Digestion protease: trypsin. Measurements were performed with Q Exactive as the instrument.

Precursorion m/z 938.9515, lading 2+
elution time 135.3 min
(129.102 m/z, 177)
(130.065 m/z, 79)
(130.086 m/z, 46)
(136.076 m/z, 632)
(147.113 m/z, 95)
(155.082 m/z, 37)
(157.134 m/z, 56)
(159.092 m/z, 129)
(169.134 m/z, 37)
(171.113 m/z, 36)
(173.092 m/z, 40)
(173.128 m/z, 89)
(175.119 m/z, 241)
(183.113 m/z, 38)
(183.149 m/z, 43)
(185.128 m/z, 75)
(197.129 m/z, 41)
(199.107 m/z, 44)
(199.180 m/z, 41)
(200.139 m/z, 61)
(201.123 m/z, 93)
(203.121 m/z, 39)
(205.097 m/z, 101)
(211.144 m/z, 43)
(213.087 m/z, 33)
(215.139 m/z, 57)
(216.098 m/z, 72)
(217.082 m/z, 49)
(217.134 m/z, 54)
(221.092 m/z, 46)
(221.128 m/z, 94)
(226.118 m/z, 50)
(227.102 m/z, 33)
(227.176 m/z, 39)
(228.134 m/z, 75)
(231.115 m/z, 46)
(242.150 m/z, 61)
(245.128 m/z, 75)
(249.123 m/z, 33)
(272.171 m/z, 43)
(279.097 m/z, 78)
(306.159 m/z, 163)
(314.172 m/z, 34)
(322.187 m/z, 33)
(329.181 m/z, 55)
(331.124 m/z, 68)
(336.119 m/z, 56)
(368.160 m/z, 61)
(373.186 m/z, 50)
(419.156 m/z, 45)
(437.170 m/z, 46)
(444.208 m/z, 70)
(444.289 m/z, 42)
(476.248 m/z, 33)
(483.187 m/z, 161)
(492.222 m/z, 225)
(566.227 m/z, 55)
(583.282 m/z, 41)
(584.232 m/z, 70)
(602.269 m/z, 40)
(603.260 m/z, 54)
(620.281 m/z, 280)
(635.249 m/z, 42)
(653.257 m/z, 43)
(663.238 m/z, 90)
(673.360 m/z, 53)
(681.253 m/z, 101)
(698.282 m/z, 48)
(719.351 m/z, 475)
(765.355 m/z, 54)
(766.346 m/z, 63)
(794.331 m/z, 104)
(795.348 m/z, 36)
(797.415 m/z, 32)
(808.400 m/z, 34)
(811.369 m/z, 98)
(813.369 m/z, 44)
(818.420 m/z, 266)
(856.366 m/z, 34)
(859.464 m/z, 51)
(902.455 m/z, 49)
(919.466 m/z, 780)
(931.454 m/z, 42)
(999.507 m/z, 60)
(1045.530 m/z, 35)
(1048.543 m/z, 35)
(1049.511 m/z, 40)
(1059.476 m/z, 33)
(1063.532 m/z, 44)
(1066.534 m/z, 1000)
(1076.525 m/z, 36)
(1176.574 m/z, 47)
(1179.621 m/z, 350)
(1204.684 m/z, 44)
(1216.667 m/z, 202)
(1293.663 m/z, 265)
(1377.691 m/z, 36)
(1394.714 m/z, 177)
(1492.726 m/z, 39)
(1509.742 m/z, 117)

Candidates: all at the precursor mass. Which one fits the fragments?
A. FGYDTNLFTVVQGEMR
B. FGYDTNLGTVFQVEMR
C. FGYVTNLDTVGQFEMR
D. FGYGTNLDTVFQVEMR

Option A. For the b and y ions, the match counts are 19 for A, 13 for B, 5 for C and 5 for D.

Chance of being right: 99%
Fragment matches:
| m/z | ion |
|---|---|
| 136.076 | imm(Y) |
| 173.128 | int(TV-28) |
| 175.119 | y1 |
| 183.113 | int(TV-18) |
| 200.139 | int(NL-28) |
| 201.123 | int(TV) |
| 205.097 | b2 |
| 216.098 | int(TN) |
| 217.082 | int(DT) |
| 221.092 | int(GY) |
| 221.128 | int(FT-28) |
| 228.134 | int(NL) |
| 231.115 | int(FT-18) |
| 249.123 | int(FT) |
| 279.097 | int(YD) |
| 306.159 | y2 |
| 329.181 | int(TNL) |
| 331.124 | int(DTN) |
| 336.119 | int(GYD) |
| 368.160 | b3 |
| 437.170 | int(GYDT) |
| 444.208 | int(DTNL) |
| 476.248 | int(TNLF) |
| 483.187 | b4 |
| 492.222 | y4 |
| 566.227 | b5-18 |
| 584.232 | b5 |
| 602.269 | y5-18 |
| 603.260 | y5-17 |
| 620.281 | y5 |
| 681.253 | b6-17 |
| 698.282 | b6 |
| 719.351 | y6 |
| 794.331 | b7-17 |
| 811.369 | b7 |
| 818.420 | y7 |
| 919.466 | y8 |
| 1049.511 | y9-17 |
| 1059.476 | b9 |
| 1066.534 | y9 |
| 1179.621 | y10 |
| 1293.663 | y11 |
| 1377.691 | y12-17 |
| 1394.714 | y12 |
| 1492.726 | y13-17 |
| 1509.742 | y13 |